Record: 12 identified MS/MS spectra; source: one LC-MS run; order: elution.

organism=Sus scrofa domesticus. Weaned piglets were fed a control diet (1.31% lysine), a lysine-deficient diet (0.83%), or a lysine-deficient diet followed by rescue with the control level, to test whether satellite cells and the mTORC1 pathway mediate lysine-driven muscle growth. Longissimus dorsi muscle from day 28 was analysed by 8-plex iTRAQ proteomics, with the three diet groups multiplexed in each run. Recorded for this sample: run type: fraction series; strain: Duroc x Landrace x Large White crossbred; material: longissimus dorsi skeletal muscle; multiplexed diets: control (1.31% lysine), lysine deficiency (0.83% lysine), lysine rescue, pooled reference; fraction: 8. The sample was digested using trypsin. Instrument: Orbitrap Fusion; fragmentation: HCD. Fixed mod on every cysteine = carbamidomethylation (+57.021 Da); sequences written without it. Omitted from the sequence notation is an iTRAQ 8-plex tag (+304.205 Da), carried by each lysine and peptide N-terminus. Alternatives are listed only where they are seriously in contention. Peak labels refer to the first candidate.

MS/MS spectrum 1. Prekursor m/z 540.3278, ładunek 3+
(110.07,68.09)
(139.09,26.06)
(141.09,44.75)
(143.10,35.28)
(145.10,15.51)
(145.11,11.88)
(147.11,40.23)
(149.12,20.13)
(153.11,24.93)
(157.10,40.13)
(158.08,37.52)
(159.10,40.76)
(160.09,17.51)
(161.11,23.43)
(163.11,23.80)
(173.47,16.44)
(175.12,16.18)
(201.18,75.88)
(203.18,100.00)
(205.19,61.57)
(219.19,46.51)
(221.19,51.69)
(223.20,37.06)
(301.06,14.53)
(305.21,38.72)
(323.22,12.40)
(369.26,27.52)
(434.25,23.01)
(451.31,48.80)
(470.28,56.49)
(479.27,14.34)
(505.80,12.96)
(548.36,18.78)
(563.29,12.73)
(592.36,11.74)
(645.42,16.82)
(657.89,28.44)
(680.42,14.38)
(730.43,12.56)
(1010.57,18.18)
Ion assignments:
- y1, 451.31
- y4, 680.42
- b1++, 369.26
- b3++, 470.28
- b4++, 505.80
- y3-NH3, 592.36
- cleaved tag, 305.21
Leading candidate: KSDAASK
Est. probability: 0.90
Next best: none found
Modifications: only the fixed ones
Formula: C49[13C]21H123N18[15N]3O21
Matched intensity: 17%
Cleavages seen: 4 of 6
Protein's organism: Sus scrofa
Order not fixed by the main ion series: S2-D3, A5-S6

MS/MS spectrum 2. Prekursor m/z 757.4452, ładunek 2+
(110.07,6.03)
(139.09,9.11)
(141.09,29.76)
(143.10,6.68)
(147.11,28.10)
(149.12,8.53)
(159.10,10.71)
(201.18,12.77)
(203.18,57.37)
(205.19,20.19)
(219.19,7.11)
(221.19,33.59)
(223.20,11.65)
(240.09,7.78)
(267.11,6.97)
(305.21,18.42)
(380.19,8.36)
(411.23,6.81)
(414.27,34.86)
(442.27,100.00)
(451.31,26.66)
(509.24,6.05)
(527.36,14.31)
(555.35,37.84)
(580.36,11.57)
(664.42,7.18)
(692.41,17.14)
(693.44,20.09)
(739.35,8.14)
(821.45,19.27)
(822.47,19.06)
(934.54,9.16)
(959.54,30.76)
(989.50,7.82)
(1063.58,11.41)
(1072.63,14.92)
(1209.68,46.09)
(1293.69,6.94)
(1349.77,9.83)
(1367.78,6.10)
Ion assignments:
- y1, 451.31
- y2, 580.36
- y3, 693.44
- y4, 822.47
- y5, 959.54
- y6, 1072.63
- b1, 442.27
- b2, 555.35
- b3, 692.41
- b4, 821.45
- b4++, 411.23
- b5, 934.54
- b6, 1063.58
- a1, 414.27
- a2, 527.36
- a3, 664.42
- int. HE, 267.11
- int. IHE, 380.19
- int. HELE, 509.24
- immonium H, 110.07
Leading candidate: HIHELEK
Est. probability: 0.99
Next best: none found
Modifications: only the fixed ones
Formula: C54[13C]14H112N18[15N]2O18
Matched intensity: 54%
Cleavages seen: 6 of 6
Order not fixed by the main ion series: none

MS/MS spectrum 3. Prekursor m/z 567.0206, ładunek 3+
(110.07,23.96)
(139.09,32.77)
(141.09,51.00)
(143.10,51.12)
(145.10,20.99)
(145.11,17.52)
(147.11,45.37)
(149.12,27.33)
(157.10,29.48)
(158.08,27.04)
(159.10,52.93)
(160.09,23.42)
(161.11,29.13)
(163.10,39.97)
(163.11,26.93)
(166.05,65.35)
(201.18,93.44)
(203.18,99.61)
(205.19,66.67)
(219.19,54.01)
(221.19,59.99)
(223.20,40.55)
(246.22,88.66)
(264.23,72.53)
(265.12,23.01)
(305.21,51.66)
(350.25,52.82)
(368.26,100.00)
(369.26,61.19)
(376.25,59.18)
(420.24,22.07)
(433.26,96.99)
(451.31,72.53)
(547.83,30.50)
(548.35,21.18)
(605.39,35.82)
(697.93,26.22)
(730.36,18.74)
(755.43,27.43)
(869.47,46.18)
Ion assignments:
- y1, 451.31
- y3, 605.39
- b1++, 369.26
- b4++, 547.83
Leading candidate: KLEDGPK
Est. probability: 0.90
Next best: none found
Modifications: only the fixed ones
Formula: C55[13C]21H131N18[15N]3O21
Matched intensity: 11%
Cleavages seen: 3 of 6
Order not fixed by the main ion series: L2-D4, G5-P6

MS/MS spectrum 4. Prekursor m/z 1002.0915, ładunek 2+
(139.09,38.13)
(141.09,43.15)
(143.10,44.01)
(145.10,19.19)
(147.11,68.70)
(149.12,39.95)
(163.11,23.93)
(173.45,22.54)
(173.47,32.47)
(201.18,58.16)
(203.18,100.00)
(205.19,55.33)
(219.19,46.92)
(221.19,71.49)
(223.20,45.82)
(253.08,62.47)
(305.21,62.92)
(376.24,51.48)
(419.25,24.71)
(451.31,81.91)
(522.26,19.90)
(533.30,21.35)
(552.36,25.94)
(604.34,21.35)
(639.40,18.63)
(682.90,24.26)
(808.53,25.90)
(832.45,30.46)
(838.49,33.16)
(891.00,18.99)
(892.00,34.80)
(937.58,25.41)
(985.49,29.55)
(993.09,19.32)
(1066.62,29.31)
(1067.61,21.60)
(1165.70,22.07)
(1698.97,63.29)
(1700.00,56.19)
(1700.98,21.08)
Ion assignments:
- y1, 451.31
- y2, 552.36
- y3, 639.40
- y6, 838.49
- b1, 376.24
- b2, 808.53
- b3, 937.58
- b4, 1066.62
- b5, 1165.70
- b8++, 682.90
- parent-H2O++, 993.09
Leading candidate: AKEEVGAASTK
Est. probability: 0.99
Next best: none found
Modifications: only the fixed ones
Formula: C66[13C]21H151N22[15N]3O27
Matched intensity: 23%
Cleavages seen: 8 of 10
Protein's organism: Sus scrofa
Order not fixed by the main ion series: G6-A8

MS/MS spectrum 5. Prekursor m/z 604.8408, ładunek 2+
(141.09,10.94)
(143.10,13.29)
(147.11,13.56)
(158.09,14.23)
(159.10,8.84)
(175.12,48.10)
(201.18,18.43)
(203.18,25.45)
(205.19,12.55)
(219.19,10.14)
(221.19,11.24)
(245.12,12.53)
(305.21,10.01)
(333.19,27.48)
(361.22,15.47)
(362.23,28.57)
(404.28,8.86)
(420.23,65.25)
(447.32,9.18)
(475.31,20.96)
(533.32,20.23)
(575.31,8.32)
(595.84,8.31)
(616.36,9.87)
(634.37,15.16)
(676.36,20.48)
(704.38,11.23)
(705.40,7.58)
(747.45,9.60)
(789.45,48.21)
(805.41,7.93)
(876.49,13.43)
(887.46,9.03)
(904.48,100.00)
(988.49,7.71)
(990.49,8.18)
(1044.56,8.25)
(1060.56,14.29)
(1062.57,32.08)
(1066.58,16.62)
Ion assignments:
- y1, 175.12
- y3, 333.19
- y5, 575.31
- y6, 676.36
- y7, 789.45
- b1, 420.23
- b2, 533.32
- b3, 634.37
- b4, 747.45
- b5, 876.49
- y1-NH3, 158.09
- y2-NH3, 245.12
- b3-H2O, 616.36
- parent-H2O++, 595.84
Leading candidate: DITLEASR
Est. probability: 0.99
Next best: none found
Modifications: only the fixed ones
Formula: C44[13C]7H89N14[15N]O18
Matched intensity: 42%
Cleavages seen: 6 of 7
Order not fixed by the main ion series: A6-S7

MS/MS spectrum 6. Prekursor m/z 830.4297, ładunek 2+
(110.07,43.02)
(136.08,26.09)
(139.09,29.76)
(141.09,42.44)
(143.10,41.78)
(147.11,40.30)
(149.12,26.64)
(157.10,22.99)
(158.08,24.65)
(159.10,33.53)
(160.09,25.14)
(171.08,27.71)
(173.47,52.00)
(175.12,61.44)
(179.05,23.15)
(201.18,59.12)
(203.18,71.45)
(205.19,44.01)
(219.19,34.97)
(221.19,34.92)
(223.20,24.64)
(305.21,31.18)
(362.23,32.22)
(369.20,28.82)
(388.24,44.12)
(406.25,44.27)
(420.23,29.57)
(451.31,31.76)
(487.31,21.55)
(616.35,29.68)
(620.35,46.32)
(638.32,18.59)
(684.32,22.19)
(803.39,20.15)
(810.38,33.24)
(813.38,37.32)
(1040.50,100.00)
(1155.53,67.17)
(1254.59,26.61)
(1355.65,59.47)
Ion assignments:
- y1, 175.12
- y5, 638.32
- y9, 1040.50
- y10, 1155.53
- y11, 1254.59
- b1, 406.25
- b3, 620.35
- b2-H2O, 487.31
Leading candidate: TVDTTAEQTSFR
Est. probability: 0.90
Next best: none found
Modifications: only the fixed ones
Formula: C63[13C]7H114N19[15N]O26
Matched intensity: 25%
Cleavages seen: 5 of 11
Order not fixed by the main ion series: T4-E7, Q8-F11

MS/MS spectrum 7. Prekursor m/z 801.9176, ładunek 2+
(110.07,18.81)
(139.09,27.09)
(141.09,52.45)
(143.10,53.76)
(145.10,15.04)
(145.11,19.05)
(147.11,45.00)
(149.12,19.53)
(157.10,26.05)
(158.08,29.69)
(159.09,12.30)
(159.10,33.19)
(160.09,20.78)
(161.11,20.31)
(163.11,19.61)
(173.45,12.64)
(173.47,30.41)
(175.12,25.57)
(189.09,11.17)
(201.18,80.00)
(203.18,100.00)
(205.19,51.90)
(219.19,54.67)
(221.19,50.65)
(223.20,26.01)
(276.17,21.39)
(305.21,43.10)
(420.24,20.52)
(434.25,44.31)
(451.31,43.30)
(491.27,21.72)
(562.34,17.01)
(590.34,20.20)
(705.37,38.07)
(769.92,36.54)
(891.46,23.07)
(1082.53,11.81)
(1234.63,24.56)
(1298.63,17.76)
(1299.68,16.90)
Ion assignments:
- y1, 451.31
- b1, 434.25
- b2, 491.27
- b3, 590.34
- b4, 705.37
- b5, 891.46
- a3, 562.34
- parent-CH4SO++, 769.92
- immonium W, 159.09
Leading candidate: EGVDWM[Oxidation]NK
Est. probability: 0.99
Next best: none found
Modifications: oxidation on M6
Formula: C56[13C]14H111N17[15N]2O21S
Matched intensity: 20%
Cleavages seen: 6 of 7
Order not fixed by the main ion series: M6-N7

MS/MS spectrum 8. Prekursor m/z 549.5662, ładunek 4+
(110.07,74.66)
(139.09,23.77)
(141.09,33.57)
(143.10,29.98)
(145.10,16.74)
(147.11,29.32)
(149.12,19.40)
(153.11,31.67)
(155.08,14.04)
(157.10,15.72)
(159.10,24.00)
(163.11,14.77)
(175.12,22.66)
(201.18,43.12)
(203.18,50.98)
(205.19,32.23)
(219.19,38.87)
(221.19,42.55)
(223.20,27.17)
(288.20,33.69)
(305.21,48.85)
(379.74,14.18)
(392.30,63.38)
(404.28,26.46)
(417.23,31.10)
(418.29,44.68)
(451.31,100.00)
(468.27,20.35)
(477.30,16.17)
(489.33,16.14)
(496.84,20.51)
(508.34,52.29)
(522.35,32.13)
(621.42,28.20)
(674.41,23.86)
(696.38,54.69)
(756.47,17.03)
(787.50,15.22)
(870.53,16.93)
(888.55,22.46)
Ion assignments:
- y1, 451.31
- y2, 522.35
- y4, 756.47
- b1, 468.27
- b3, 696.38
- b4++, 417.23
- immonium H, 110.07
Leading candidate: YLDHLLAHTAPHAK
Est. probability: 0.90
Next best: none found
Modifications: only the fixed ones
Formula: C87[13C]14H159N27[15N]2O25
Matched intensity: 26%
Cleavages seen: 6 of 13
Order not fixed by the main ion series: L2-D3, L5-A10, P11-H12
Probable co-eluting peptide: LAQGLTHLGK (3+, m/z 549.34): b2 489.33, y2 508.34, y3 621.42, b4 674.41, b5 787.50, b6 888.55

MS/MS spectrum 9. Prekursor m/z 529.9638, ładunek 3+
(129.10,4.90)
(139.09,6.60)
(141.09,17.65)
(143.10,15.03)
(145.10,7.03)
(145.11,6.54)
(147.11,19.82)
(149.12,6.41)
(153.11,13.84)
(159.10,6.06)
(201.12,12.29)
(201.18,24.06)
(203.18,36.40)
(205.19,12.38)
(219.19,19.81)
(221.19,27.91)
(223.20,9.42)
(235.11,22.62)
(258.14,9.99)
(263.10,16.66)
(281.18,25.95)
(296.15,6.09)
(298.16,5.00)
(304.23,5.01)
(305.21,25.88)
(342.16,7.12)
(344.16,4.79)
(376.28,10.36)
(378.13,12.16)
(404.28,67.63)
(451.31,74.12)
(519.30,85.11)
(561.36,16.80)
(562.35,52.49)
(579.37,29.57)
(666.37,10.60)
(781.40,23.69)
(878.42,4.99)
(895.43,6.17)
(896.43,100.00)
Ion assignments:
- y1, 451.31
- y2, 579.37
- b1, 404.28
- b2, 519.30
- b3, 666.37
- b4, 781.40
- b5, 896.43
- y2-H2O, 561.36
- y2-NH3, 562.35
- b5-H2O, 878.42
- a1, 376.28
- int. DF-CO, 235.11
- int. DF, 263.10
- int. DFD, 378.13
Leading candidate: VDFDDIQK
Est. probability: 0.99
Next best: none found
Modifications: only the fixed ones
Formula: C57[13C]14H114N16[15N]2O22
Matched intensity: 61%
Cleavages seen: 7 of 7
Protein's organism: Sus scrofa
Order not fixed by the main ion series: none

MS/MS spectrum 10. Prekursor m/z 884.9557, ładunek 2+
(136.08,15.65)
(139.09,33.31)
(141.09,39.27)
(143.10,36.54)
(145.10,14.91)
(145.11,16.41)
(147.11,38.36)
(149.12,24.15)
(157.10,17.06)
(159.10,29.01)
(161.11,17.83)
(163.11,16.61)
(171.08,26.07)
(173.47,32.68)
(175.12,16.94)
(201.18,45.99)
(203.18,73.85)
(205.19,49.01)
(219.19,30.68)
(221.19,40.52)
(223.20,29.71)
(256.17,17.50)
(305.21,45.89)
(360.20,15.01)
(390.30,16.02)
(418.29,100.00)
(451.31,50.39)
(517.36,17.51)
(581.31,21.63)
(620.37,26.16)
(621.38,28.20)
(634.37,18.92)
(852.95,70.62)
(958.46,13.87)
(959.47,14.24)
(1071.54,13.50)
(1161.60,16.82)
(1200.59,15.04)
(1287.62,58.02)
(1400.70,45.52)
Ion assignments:
- y1, 175.12
- y3, 360.20
- b1, 418.29
- b3, 634.37
- y9-CH4SO, 958.46
- y10-CH4SO, 1071.54
- y12-CH4SO, 1287.62
- a1, 390.30
- parent-CH4SO++, 852.95
- y9-CH4SO 13C, 959.47
Leading candidate: ISEISM[Oxidation]EVAEQGR
Est. probability: 0.90
Next best: none found
Modifications: oxidation on M6
Formula: C66[13C]7H125N20[15N]O27S
Matched intensity: 27%
Cleavages seen: 4 of 12
Order not fixed by the main ion series: S2-E3, I4-E10, Q11-G12

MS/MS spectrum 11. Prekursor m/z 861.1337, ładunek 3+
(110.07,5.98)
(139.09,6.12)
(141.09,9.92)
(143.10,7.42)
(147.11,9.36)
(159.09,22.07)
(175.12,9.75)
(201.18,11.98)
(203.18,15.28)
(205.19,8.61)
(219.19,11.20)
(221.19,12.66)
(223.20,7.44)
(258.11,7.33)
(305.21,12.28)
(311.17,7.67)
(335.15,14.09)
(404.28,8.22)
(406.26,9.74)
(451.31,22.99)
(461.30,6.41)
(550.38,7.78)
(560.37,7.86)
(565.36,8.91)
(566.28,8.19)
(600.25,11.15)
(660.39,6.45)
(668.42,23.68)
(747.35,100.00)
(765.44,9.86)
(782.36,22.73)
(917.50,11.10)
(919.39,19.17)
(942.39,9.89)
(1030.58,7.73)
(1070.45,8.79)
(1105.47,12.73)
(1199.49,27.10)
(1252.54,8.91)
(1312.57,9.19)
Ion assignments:
- y1, 451.31
- y3, 565.36
- y5, 765.44
- b3, 660.39
- b5, 917.50
- b6, 1030.58
Leading candidate: NLQQEISDLTEQIAEGGK
Est. probability: 0.90
Next best: none found
Modifications: only the fixed ones
Formula: C96[13C]14H185N29[15N]2O39
Matched intensity: 12%
Cleavages seen: 6 of 17
Order not fixed by the main ion series: N1-Q3, Q4-E5, S7-I13, A14-E15

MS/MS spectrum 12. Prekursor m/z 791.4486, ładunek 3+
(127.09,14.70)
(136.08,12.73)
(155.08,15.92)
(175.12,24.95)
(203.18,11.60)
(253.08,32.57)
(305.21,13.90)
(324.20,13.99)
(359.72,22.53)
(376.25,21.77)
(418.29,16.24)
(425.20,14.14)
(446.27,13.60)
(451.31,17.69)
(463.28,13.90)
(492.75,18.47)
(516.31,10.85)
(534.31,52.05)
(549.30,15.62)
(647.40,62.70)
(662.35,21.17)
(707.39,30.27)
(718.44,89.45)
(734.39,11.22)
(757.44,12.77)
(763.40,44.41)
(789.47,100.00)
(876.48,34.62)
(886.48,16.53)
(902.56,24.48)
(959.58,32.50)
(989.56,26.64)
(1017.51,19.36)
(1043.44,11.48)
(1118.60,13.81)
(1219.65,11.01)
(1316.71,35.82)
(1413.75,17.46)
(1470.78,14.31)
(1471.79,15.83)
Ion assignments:
- y1, 175.12
- y4, 446.27
- y6, 662.35
- y7, 763.40
- y8, 876.48
- y9, 989.56
- y10, 1118.60
- y11, 1219.65
- y12, 1316.71
- y13, 1413.75
- y13++, 707.39
- y14, 1470.78
- b1, 376.25
- b2, 463.28
- b3, 534.31
- b4, 647.40
- b5, 718.44
- b6, 789.47
- b7, 902.56
- b8, 959.58
- b3-H2O, 516.31
- int. GP-CO, 127.09
- int. GP, 155.08
- int. PPTE, 425.20
- y14 13C, 1471.79
Leading candidate: ASALAAIGPPTELLTSEVTAR
Est. probability: 0.99
Next best: none found
Modifications: only the fixed ones
Formula: C97[13C]7H178N27[15N]O34
Matched intensity: 75%
Cleavages seen: 17 of 20
Order not fixed by the main ion series: S16-E17, V18-A20